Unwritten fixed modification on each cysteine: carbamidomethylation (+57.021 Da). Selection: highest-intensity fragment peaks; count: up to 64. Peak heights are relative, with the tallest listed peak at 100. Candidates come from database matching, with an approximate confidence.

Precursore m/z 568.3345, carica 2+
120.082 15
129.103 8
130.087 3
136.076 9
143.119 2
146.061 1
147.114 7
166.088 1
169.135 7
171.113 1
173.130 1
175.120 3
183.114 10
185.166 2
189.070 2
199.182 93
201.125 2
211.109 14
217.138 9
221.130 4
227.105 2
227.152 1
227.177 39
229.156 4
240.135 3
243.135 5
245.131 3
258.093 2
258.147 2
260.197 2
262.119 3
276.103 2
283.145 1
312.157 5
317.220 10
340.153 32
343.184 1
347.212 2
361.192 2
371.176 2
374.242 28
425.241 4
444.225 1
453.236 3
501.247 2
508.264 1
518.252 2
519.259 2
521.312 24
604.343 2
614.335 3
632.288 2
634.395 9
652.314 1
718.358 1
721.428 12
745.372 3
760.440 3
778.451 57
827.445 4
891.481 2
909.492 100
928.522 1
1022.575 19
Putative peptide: ILMGSLFGGLK (prob. 0.99)
Backbone bonds with an ion: 10 of 10
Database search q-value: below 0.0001
Observed mass: 1134.654 Da
Residues the ladder does not order: none
Labelled peaks: 120.082 [immonium F] | 129.103 [y1-H2O] | 130.087 [y1-NH3] | 143.119 [internal GL-CO] | 147.114 [y1] | 171.113 [internal GL] | 173.130 [internal SL-CO] | 183.114 [internal SL-H2O] | 189.070 [internal MG] | 199.182 [a2] | 201.125 [internal SL] | 217.138 [internal LM-CO] | 227.177 [b2] | 240.135 [internal GSL-H2O] | 245.131 [internal LM] | 258.093 [internal MGS-H2O] | 258.147 [internal GSL] | 260.197 [y2] | 262.119 [internal FGG] | 276.103 [internal MGS] | 317.220 [y3] | 374.242 [y4] | 521.312 [y5] | 634.395 [y6] | 721.428 [y7] | 760.440 [y8-H2O] | 778.451 [y8] | 891.481 [y9-H2O] | 909.492 [y9] | 1022.575 [y10]

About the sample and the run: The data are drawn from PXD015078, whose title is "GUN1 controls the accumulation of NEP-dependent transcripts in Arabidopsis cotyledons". In terms of species, the sample is from Arabidopsis thaliana. Sample details: strain: Col-0; genotype: wild type; material: seedlings (cotyledons); treatment: lincomycin; time: 6 days after sowing; extract: soluble protein fraction. The proteins had been digested by trypsin. Instrument for these spectra: Q Exactive.